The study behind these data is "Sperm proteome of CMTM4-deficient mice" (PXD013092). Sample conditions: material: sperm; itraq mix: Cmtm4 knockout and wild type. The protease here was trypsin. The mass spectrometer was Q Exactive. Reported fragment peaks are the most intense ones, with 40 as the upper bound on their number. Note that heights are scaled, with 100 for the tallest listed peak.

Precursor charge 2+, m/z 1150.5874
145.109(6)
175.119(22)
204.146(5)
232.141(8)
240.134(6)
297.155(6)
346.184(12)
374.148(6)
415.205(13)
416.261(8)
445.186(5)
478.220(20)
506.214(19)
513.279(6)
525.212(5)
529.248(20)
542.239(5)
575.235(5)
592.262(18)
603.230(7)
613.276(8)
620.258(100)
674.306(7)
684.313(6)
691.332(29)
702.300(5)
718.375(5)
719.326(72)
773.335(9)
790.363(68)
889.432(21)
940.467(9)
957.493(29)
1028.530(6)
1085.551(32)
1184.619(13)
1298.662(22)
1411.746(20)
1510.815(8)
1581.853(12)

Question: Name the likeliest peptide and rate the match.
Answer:
#1 (itraq4)-SNC(cam)NVAVINVGAPAAGMNAAVR - 99%

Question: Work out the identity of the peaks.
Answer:
y(1)	175.119
y(4)	416.261
y(10)	957.493
y(11)	1028.530
y(12)	1085.551
y(13)	1184.619
y(14)	1298.662
y(15)	1411.746
y(16)	1510.815
y(17)	1581.853
b(1)	232.141
b(2)	346.184
b(3)	506.214
b(4)	620.258
b(5)	719.326
b(6)	790.363
b(7)	889.432
y(5)-NH3	513.279
y(10)-NH3	940.467
b(4)-NH3	603.230
b(5)-NH3	702.300
b(6)-NH3	773.335
a(1)	204.146
a(3)	478.220
a(4)	592.262
a(5)	691.332
APA internal	240.134
GAPA internal	297.155
C(cam)NV internal	374.148
C(cam)NVA internal	445.186
PAAGMN internal	542.239
whole tag	145.109

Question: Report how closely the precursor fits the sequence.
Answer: We calculate m/z 1150.5896, so the error is -1.9 ppm.

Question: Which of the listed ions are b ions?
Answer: b1, b2, b3, b4, b5, b6 and b7.

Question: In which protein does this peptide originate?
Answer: ATP-dependent 6-phosphofructokinase, platelet type (Pfkp, Q9WUA3), residues 408 to 429.

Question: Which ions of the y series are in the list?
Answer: y1, y4, y10, y11, y12, y13, y14, y15, y16 and y17.